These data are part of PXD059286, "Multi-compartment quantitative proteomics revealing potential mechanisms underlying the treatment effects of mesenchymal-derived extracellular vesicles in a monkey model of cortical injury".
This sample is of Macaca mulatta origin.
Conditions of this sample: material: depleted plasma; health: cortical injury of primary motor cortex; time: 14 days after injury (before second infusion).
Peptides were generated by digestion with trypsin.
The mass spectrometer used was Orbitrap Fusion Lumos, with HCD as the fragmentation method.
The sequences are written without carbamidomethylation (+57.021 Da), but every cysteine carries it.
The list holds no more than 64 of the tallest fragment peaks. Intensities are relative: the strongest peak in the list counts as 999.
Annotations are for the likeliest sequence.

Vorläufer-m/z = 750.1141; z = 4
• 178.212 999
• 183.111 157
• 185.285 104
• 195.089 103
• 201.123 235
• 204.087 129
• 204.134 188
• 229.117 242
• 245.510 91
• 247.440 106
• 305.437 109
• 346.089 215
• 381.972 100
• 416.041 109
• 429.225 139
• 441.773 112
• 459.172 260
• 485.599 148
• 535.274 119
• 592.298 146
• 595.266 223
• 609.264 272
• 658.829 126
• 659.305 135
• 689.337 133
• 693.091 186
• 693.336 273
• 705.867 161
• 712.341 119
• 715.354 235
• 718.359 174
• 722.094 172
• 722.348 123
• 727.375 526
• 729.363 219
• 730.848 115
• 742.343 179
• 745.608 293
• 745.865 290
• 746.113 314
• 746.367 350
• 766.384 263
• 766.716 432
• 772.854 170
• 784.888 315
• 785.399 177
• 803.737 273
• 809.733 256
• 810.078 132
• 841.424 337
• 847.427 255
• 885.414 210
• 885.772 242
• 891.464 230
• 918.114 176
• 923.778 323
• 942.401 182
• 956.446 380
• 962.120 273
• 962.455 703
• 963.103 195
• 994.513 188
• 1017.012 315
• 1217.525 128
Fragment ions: 204.134 y2, 535.274 y5, 592.298 y6, 729.363 y7, 429.225 y8++, 994.513 y9, 727.375 y13++, 784.888 y14++, 841.424 y15++, 766.384 y21+++, 923.778 y25+++, 962.120 y26+++, 229.117 b2, 459.172 b4, 1217.525 b11, 609.264 b11++, 772.854 b14++, 201.123 a2, 745.608 precursor-H2O++++, 745.865 precursor-NH3++++, 346.089 int. DDD, 746.113 precursor-NH3++++ isotope, 746.367 precursor-NH3++++ 2nd isotope, 766.716 y21+++ isotope, 962.455 y26+++ isotope
Potential peptides: {"LDDDLEHQGGHVLDHGHKHKHGHGHGK": "99%"}
Modified residues: none; Theoretical neutral mass: 2996.4251 Da; Precursor mass error: +0.7 ppm; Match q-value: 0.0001; Measured neutral mass: 2996.427 Da; Residues the ladder does not order: L5-E6, H7-H11, H15-K18, H23-H25, G26-K27